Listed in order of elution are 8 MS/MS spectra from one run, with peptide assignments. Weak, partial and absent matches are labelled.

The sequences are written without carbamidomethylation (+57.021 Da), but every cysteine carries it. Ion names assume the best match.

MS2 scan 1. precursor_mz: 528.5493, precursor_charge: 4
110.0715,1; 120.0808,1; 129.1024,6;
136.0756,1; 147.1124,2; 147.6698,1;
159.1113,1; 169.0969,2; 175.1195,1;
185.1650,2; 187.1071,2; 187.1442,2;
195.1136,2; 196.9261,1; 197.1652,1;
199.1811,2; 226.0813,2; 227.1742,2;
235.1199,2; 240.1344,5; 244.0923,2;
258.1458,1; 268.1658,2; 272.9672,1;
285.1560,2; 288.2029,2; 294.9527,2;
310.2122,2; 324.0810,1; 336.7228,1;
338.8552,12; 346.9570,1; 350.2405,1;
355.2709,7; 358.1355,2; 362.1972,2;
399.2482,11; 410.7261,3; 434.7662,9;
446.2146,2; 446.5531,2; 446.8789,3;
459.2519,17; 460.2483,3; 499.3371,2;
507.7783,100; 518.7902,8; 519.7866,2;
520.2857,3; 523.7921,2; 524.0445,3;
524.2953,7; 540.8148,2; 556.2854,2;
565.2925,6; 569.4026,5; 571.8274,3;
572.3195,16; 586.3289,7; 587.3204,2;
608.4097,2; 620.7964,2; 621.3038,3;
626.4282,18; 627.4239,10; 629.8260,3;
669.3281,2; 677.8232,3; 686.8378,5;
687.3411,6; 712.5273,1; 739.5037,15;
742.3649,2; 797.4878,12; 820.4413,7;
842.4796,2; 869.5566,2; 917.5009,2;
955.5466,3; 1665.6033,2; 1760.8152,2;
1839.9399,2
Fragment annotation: 175.1195: y1 +R, 288.2029: y2 +L, 586.3289: y5 +PSN, 362.1972: y6²⁺ +H, 820.4413: y7 +P, 410.7261: y7²⁺, 917.5009: y8 +P, 459.2519: y8²⁺, 507.7783: y9²⁺ +P, 338.8552: y9³⁺, 565.2925: y10²⁺ +D, 355.2709: b3 +KIL, 569.4026: b5 +TL, 626.4282: b6 +G, 739.5037: b7 +L, 285.1560: y5-NH3²⁺, 556.2854: y10-H2O²⁺, 677.8232: y12-NH3²⁺, 608.4097: b6-H2O, 523.7921: precursor-H2O⁴⁺, 524.0445: precursor-NH3⁴⁺, 195.1136: internal PP, 199.1811: internal IL-CO, 227.1742: internal IL, 235.1199: internal PH, 244.0923: internal QD, 358.1355: internal NQD, 110.0715: immonium H, 524.2953: precursor-NH3⁴⁺ isotope
Suggested sequence: KILTLGLNQDPPPHPSNLR as its M+1 isotope
Estimated probability: 0.75
Alternatives: KILTLGLN(deam)QDPPPHPSNLR [0.10]; KILTLGLNQ(deam)DPPPHPSNLR [0.05]

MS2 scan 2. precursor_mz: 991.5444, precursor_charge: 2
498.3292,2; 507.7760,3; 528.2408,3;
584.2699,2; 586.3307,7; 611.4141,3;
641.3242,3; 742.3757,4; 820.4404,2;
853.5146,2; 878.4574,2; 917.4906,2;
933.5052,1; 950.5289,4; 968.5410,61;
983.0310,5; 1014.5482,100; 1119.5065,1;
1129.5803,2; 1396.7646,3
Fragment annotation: 586.3307: y5, 820.4404: y7 +PH, 917.4906: y8 +P, 1014.5482: y9 +P, 507.7760: y9²⁺, 1129.5803: y10 +D, 878.4574: y16²⁺, 498.3292: b5, 611.4141: b6 +L, 853.5146: b8 +NQ, 968.5410: b9 +D, 1396.7646: b13, 950.5289: b9-H2O, 983.0310: precursor-NH3²⁺
Suggested sequence: ILTLGLNQDPPPHPSNLR
Estimated probability: 0.90

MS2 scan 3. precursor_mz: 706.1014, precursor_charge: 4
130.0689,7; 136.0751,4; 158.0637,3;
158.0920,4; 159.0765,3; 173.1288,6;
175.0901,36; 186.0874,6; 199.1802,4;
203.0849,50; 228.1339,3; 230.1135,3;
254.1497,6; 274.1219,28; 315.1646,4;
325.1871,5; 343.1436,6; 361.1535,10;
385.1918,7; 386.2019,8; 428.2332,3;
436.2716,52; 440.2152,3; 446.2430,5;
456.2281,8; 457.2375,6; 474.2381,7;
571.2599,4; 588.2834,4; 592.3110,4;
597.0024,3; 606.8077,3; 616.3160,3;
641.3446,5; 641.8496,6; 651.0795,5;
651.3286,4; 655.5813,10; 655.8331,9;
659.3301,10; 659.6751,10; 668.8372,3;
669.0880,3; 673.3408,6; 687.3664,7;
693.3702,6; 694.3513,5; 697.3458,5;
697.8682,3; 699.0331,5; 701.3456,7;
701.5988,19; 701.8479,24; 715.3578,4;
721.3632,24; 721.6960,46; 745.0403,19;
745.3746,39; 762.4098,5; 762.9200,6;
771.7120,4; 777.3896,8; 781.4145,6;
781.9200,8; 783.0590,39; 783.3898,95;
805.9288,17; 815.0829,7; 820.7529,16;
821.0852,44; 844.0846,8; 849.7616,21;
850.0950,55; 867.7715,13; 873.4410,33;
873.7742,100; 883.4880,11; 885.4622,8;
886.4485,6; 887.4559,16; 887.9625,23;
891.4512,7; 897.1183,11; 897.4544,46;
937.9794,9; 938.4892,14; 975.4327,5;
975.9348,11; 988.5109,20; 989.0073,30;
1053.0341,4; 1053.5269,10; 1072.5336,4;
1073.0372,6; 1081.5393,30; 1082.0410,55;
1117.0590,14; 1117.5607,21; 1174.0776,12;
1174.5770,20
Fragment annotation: 436.2716: y7²⁺, 641.3446: y11²⁺, 762.4098: y13²⁺ +LE, 805.9288: y14²⁺ +S, 887.4559: y15²⁺ +Y, 937.9794: y16²⁺ +T, 988.5109: y17²⁺ +T, 1053.0341: y18²⁺ +E, 1081.5393: y19²⁺ +G, 721.3632: y19³⁺, 1117.0590: y20²⁺ +A, 745.0403: y20³⁺, 1174.0776: y21²⁺ +N, 783.0590: y21³⁺, 820.7529: y22³⁺ +L, 849.7616: y23³⁺ +S, 873.4410: y24³⁺ +A, 897.1183: y25³⁺ +A, 203.0849: b2 +MA, 274.1219: b3 +A, 361.1535: b4 +S, 474.2381: b5 +L, 588.2834: b6 +N, 975.4327: b19²⁺, 1072.5336: y19-H2O²⁺, 1073.0372: y19-NH3²⁺, 343.1436: b4-H2O, 456.2281: b5-H2O, 571.2599: b6-NH3, 175.0901: a2, 446.2430: a5, 701.3456: precursor-H2O⁴⁺, 701.5988: precursor-NH3⁴⁺, 230.1135: internal AAS, 315.1646: internal SLN, 386.2019: internal ASLN, 136.0751: immonium Y, 641.8496: y11²⁺ isotope, 701.8479: precursor-NH3⁴⁺ isotope, 721.6960: y19³⁺ isotope, 745.3746: y20³⁺ isotope, 783.3898: y21³⁺ isotope, 821.0852: y22³⁺ isotope, 850.0950: y23³⁺ isotope, 873.7742: y24³⁺ isotope, 887.9625: y15²⁺ isotope, 897.4544: y25³⁺ isotope, 938.4892: y16²⁺ isotope, 975.9348: b19²⁺ isotope, 989.0073: y17²⁺ isotope, 1053.5269: y18²⁺ isotope, 1082.0410: y19²⁺ isotope, 1117.5607: y20²⁺ isotope, 1174.5770: y21²⁺ isotope
Suggested sequence: MAASLNAGETTYSLEHASDLRVEVQK as its M+1 isotope
Estimated probability: 0.90

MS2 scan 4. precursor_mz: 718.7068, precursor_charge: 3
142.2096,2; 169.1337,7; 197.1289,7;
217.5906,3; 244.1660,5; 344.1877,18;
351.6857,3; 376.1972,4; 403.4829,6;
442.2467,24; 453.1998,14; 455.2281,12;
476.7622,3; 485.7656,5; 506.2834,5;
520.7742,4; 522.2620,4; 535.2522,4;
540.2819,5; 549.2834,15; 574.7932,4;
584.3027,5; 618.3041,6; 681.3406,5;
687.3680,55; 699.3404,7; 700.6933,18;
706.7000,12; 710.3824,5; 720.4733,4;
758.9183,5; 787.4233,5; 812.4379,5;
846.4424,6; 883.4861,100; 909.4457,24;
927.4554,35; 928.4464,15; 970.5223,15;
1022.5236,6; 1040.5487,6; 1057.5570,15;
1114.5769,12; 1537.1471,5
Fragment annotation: 244.1660: y2 +PK, 687.3680: y7, 344.1877: y7²⁺, 883.4861: y9 +PV, 442.2467: y9²⁺, 970.5223: y10 +S, 485.7656: y10²⁺, 1057.5570: y11 +S, 1114.5769: y12 +G, 699.3404: b6, 812.4379: b7 +L, 927.4554: b8 +D, 1040.5487: b9 +L, 520.7742: b9²⁺, 549.2834: b10²⁺ +G, 476.7622: y10-H2O²⁺, 376.1972: b3-H2O, 681.3406: b6-H2O, 909.4457: b8-H2O, 455.2281: b8-H2O²⁺, 1022.5236: b9-H2O, 540.2819: b10-H2O²⁺, 169.1337: internal PV-CO, 197.1289: internal PV
Suggested sequence: (ac)-THLAYALDLGSSPVPSSTAPK
Estimated probability: 0.90

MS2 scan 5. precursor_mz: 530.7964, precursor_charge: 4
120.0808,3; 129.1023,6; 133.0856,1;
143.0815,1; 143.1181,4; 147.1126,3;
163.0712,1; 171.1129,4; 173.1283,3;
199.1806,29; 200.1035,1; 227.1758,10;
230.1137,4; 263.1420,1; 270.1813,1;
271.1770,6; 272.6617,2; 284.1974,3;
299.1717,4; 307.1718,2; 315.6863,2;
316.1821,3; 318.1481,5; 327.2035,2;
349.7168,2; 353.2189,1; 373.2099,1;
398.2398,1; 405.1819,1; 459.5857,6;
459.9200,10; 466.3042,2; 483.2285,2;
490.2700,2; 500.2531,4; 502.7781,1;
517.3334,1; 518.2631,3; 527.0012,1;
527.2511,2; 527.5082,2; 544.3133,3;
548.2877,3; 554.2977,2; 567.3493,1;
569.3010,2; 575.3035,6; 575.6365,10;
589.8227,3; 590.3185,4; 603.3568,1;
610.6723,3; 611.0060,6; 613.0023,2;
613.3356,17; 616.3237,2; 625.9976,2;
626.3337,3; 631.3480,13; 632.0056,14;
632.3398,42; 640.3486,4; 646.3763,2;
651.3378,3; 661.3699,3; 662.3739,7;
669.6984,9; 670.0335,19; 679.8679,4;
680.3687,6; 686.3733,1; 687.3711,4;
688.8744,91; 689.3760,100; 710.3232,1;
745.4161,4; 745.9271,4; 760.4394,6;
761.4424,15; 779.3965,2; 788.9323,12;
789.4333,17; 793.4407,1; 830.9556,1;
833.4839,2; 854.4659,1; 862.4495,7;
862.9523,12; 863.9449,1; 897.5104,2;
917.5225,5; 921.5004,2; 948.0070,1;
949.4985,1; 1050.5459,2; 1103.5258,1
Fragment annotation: 147.1126: y1 +K, 517.3334: y4 +ELK, 646.3763: y5 +E, 793.4407: y6 +F, 921.5004: y7 +Q, 1050.5459: y8 +E, 589.8227: y9²⁺ +K, 640.3486: y10²⁺ +T, 688.8744: y11²⁺ +P, 459.5857: y11³⁺, 745.4161: y12²⁺ +L, 788.9323: y13²⁺ +S, 862.4495: y14²⁺ +M(ox), 575.3035: y14³⁺, 613.0023: y15³⁺ +L, 632.0056: y16³⁺ +G, 669.6984: y17³⁺ +L, 227.1758: b2 +LL, 284.1974: b3 +G, 544.3133: b5 +LM(ox), 631.3480: b6 +S, 129.1023: y1-H2O, 679.8679: y11-H2O²⁺, 567.3493: b6-CH4SO, 613.3356: b6-H2O, 199.1806: a2, 603.3568: a6, 143.1181: internal LG-CO, 171.1129: internal LG, 318.1481: internal GLM(ox), 327.2035: internal PTK, 405.1819: internal GLM(ox)S, 120.0808: immonium F, 459.9200: y11³⁺ isotope, 575.6365: y14³⁺ isotope, 670.0335: y17³⁺ isotope, 680.3687: y11-H2O²⁺ isotope, 689.3760: y11²⁺ isotope, 789.4333: y13²⁺ isotope, 862.9523: y14²⁺ isotope
Suggested sequence: LLGLM(ox)SLPTKEQFEELKK
Estimated probability: 0.99

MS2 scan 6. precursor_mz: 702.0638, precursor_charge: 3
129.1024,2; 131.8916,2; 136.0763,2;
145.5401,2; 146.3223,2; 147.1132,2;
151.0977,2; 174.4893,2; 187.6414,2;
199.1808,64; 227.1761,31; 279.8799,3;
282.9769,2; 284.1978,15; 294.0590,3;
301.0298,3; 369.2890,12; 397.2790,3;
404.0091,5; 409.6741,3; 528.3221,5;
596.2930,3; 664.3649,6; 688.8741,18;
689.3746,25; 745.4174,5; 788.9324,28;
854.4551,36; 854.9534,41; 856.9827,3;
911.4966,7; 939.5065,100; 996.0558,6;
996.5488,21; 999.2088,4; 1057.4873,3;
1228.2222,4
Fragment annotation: 147.1132: y1 +K, 688.8741: y11²⁺, 745.4174: y12²⁺ +L, 788.9324: y13²⁺ +S, 854.4551: y14²⁺ +M, 939.5065: y16²⁺ +GL, 996.0558: y17²⁺ +L, 664.3649: y17³⁺, 227.1761: b2 +LL, 284.1978: b3 +G, 397.2790: b4 +L, 528.3221: b5 +M, 129.1024: y1-H2O, 199.1808: a2, 369.2890: a4, 689.3746: y11²⁺ isotope, 854.9534: y14²⁺ isotope
Suggested sequence: LLGLMSLPTKEQFEELKK
Estimated probability: 0.90

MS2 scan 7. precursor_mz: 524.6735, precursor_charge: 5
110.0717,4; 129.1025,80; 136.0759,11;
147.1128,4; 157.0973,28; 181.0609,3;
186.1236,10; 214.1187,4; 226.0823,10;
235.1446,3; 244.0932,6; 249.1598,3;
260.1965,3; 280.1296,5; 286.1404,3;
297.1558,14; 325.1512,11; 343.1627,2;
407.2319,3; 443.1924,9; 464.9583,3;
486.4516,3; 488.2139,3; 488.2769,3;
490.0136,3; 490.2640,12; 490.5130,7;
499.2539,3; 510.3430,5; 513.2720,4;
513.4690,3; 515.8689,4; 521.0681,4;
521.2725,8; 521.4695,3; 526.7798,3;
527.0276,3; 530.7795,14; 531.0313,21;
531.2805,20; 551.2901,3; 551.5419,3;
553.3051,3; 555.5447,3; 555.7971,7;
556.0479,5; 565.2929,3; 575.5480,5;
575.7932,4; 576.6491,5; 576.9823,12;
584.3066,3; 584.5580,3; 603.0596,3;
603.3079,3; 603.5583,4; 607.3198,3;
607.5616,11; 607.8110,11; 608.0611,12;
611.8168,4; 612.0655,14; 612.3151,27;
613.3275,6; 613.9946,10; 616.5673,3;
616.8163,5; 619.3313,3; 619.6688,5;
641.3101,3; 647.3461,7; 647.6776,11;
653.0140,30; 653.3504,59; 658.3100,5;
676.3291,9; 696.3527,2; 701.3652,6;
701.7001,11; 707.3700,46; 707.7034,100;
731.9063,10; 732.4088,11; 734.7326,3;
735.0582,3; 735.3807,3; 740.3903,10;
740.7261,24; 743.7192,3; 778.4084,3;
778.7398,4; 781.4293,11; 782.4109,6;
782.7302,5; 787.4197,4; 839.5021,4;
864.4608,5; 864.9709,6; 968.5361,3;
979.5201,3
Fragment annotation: 147.1128: y1 +K, 260.1965: y2 +I, 510.3430: y4 +HL, 839.5021: y7 +TLD, 968.5361: y8 +E, 553.3051: y9²⁺ +H, 731.9063: y12²⁺ +PFL, 488.2769: y12³⁺, 864.4608: y14²⁺ +HQ, 576.6491: y14³⁺, 619.3313: y15³⁺ +Q, 653.0140: y16³⁺ +T, 707.3700: y17³⁺ +Y, 740.3903: y18³⁺ +V, 778.4084: y19³⁺ +N, 157.0973: b2 +GV, 286.1404: b3 +E, 499.2539: b5 +NV, 787.4197: y13-NH3²⁺, 129.1025: a2, 521.0681: precursor-NH3⁵⁺, 325.1512: internal VEN-H2O, 343.1627: internal VEN, 110.0717: immonium H, 136.0759: immonium Y, 521.2725: precursor-NH3⁵⁺ isotope, 521.4695: precursor-NH3⁵⁺ 2nd isotope, 576.9823: y14³⁺ isotope, 619.6688: y15³⁺ isotope, 653.3504: y16³⁺ isotope, 707.7034: y17³⁺ isotope, 732.4088: y12²⁺ isotope, 740.7261: y18³⁺ isotope, 778.7398: y19³⁺ isotope
Suggested sequence: GVENVYTQHQPFLHETLDHLIK as its M+1 isotope
Estimated probability: 0.90

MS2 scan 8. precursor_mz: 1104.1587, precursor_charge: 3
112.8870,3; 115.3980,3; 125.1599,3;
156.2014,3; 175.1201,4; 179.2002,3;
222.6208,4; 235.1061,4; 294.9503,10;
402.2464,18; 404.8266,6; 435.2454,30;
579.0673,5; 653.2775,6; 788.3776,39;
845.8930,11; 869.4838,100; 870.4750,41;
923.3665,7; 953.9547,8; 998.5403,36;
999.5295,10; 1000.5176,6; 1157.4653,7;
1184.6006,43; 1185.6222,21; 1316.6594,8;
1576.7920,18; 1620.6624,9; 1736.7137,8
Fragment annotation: 175.1201: y1 +R, 402.2464: y4 +GAV, 869.4838: y8, 435.2454: y8²⁺, 998.5403: y9 +E, 1184.6006: y10 +W, 788.3776: y13²⁺ +PYM, 845.8930: y14²⁺ +D, 923.3665: b9, 1157.4653: b11 +SF, 1620.6624: b16, 235.1061: internal SF
Suggested sequence: AESGTQGYESFSYGGVDPYMWEPQELGAVR
Estimated probability: 0.90

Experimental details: Sample from Homo sapiens. Protein cleavage by trypsin. Fragmentation type: HCD.